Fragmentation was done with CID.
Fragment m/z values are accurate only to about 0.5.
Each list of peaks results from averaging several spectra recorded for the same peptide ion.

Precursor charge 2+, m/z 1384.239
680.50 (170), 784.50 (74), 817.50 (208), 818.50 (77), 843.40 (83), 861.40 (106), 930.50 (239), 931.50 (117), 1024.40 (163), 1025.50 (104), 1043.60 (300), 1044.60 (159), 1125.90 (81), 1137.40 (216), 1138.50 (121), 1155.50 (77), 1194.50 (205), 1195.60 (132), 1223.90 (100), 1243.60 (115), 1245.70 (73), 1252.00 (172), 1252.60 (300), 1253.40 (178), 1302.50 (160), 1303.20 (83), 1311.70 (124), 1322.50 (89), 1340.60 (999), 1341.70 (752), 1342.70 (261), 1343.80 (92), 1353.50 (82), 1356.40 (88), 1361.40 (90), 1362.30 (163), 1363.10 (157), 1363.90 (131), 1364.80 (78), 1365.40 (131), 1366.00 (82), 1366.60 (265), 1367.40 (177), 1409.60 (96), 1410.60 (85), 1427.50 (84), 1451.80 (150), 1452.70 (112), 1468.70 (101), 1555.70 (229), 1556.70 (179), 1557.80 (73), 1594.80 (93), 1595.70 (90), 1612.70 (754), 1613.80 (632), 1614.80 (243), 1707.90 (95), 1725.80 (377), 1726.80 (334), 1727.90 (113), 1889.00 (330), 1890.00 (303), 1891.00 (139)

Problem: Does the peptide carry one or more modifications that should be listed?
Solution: Negative.

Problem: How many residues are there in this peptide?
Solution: A total of 25 residues.

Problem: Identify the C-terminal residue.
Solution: Lysine (K).

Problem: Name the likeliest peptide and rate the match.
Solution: TYGPVFTLYLGSQPTVILHGYEAIK
Est. probability: 99%
Alternatives: none in contention

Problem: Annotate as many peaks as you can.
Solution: 680.50 -> y(6) | 817.50 -> y(7) +H | 930.50 -> y(8) +L | 1043.60 -> y(9) +I | 1243.60 -> y(11) +TV | 1340.60 -> y(12) +P | 1468.70 -> y(13) +Q | 1555.70 -> y(14) +S | 1612.70 -> y(15) +G | 1725.80 -> y(16) +L | 1889.00 -> y(17) +Y | 1223.90 -> y(22)++ | 1252.60 -> y(23)++ +G | 1155.50 -> b(10) | 1451.80 -> y(13)-NH3 | 1594.80 -> y(15)-H2O | 861.40 -> b(8)-H2O | 1024.40 -> b(9)-H2O | 1137.40 -> b(10)-H2O | 1194.50 -> b(11)-H2O | 1409.60 -> b(13)-H2O | 1245.70 -> b(23)-H2O++ | 1707.90 -> b(16)-NH3 or y(16)-H2O | 818.50 -> y(7) M+1 | 931.50 -> y(8) M+1 | 1025.50 -> b(9)-H2O M+1 | 1044.60 -> y(9) M+1 | 1138.50 -> b(10)-H2O M+1 | 1195.60 -> b(11)-H2O M+1 | 1341.70 -> y(12) M+1 | 1410.60 -> b(13)-H2O M+1 | 1452.70 -> y(13)-NH3 M+1 | 1556.70 -> y(14) M+1 | 1595.70 -> y(15)-H2O M+1 | 1613.80 -> y(15) M+1 | 1726.80 -> y(16) M+1 | 1890.00 -> y(17) M+1